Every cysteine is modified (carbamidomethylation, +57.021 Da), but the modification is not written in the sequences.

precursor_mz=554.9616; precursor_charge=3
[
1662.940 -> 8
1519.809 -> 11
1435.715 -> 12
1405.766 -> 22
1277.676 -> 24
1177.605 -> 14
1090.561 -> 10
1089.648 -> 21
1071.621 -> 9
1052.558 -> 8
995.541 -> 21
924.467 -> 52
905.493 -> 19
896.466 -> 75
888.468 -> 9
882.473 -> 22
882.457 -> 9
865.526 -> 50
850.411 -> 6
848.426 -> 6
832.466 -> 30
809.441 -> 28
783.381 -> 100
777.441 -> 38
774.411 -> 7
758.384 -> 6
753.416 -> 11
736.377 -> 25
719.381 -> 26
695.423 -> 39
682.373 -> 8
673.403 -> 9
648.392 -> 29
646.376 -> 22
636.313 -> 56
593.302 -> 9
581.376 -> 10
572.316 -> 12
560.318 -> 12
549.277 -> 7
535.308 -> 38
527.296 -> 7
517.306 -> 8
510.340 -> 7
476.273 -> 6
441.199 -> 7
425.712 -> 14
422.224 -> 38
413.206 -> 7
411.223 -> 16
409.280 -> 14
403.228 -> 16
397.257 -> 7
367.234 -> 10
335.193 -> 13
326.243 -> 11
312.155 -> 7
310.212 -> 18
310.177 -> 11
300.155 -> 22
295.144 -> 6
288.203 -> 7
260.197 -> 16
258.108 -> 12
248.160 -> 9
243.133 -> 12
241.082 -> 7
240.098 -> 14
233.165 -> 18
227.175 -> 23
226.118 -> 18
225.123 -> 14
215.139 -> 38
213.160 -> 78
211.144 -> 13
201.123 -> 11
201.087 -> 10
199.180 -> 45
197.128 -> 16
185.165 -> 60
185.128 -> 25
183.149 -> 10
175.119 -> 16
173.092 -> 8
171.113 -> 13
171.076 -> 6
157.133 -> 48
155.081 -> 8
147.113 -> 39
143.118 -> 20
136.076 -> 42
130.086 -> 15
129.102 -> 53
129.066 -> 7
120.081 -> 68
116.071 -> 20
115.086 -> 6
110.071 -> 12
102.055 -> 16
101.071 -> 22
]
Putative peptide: (ac)-TNKPQFQEIISSTK 85%; alternatively something else 15%
Modifications: acetylation on the N-terminus
Molecular formula: C73H119N19O25
Theoretical neutral mass: 1661.8625 Da
Precursor error: +0.3 ppm
Explained intensity: 26%
Bond coverage: 12 of 13
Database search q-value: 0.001
Order not shown by the fragments: P4-Q5
Matched peaks:
m/z 101.07: immonium Q
m/z 102.06: immonium E
m/z 116.07: a1
m/z 120.08: immonium F
m/z 129.10: y1-H2O
m/z 130.09: y1-NH3
m/z 147.11: y1
m/z 240.10: b2-H2O
m/z 241.08: b2-NH3
m/z 248.16: y2
m/z 258.11: b2
m/z 335.19: y3
m/z 422.22: y4
m/z 535.31: y5
m/z 593.30: b5-H2O
m/z 648.39: y6
m/z 758.38: b6
m/z 777.44: y7
m/z 888.47: y8-NH3
m/z 905.49: y8
m/z 1052.56: y9
m/z 1277.68: y11
m/z 1405.77: y12
m/z 1519.81: y13

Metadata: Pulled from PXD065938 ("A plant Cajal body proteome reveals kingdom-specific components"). Organism of origin: Nicotiana benthamiana. Proteins were cut into peptides with trypsin. These are deconvoluted peaks, so an ion of higher charge, the precursor included, can appear at its 1+ m/z.